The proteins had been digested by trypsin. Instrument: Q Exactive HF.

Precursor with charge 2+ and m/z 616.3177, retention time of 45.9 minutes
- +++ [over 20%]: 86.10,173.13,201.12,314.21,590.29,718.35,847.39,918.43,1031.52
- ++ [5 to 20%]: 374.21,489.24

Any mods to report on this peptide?
None.

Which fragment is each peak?
y4 (374.21), y5 (489.24), y6 (590.29), y7 (718.35), y8 (847.39), y9 (918.43), y10 (1031.52), b2 (201.12), b3 (314.21), a2 (173.13), L/I immonium (86.10)

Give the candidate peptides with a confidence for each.
* SLLAEQTDAAGR: near certain

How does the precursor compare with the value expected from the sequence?
Calc. m/z 616.3175, error +0.3 ppm.

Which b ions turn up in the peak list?
b2 and b3.

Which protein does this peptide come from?
Agmatine deiminase family protein (NMQ05_15235, A0ACD4B4V3, Microbacterium maritypicum), residues 245 to 256 (other genes whose proteins hold it: 2).

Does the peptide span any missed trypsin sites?
No.